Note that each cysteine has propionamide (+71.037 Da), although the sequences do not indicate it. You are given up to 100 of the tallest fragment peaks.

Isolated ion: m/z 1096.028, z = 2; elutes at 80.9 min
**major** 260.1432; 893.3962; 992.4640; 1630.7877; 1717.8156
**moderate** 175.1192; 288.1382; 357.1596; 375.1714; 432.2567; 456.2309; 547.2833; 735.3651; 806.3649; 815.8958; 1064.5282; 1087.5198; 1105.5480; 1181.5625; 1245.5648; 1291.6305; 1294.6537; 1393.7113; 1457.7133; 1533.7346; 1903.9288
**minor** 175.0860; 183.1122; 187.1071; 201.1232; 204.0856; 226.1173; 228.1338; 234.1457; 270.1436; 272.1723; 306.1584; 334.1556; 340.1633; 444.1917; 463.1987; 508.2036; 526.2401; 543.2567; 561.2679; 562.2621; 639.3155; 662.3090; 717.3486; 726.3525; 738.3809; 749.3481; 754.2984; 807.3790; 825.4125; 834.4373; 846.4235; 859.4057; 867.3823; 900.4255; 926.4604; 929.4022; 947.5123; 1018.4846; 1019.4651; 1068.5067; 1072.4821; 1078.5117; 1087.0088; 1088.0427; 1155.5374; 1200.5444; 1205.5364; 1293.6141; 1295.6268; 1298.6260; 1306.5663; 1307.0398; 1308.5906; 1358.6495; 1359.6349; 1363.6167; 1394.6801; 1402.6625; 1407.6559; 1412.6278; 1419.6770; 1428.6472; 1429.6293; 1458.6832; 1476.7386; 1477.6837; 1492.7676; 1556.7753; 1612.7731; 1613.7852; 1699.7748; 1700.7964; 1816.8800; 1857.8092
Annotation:
1630.7877,y16+
893.3962,y9+
1717.8156,y17+
992.4640,y10+
260.1432,a2+
357.1596,b3-H2O+
375.1714,b3+
815.8958,y16++
432.2567,y4+
1291.6305,y12+
1105.5480,y11+
288.1382,b2+
175.1192,y1+
806.3649,y8+
1087.5198,prec-NH3++
1903.9288,y19+
1533.7346,y15+
456.2309,b4-H2O+
547.2833,y5+
859.4057,y17++
807.3790,y16-NH3++
340.1633,internal PGGQ
1816.8800,y18+
1613.7852,y16-H2O+ isotope
526.2401,internal PGGQW
1419.6770,y13+
183.1122,internal LS-H2O
1700.7964,y17-NH3+
561.2679,b5+
900.4255,b9+
1612.7731,y16-H2O+
543.2567,b5-H2O+
1402.6625,y13-NH3+
201.1232,internal LS
749.3481,y7+
662.3090,y6+
187.1071,internal SV
Putative peptide: CLSVSPGGQWLVSGSDDGSLR
Estimated probability: 99%
Runners-up: n/a
Mods: only the fixed ones; Theoretical neutral mass: 2190.0375 Da; Explained intensity: 62%; Bonds covered: 16 of 20; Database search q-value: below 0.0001; From protein: Ribosome biogenesis protein BOP1 (BOP1, Q14137); Species: Homo sapiens; Order not fixed by the main ion series: C1-L2, G18-L20

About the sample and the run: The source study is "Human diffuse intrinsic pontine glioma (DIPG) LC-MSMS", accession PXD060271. Sample: Homo sapiens. The peptides result from digestion with trypsin. Instrument = Q Exactive HF; fragmentation = HCD.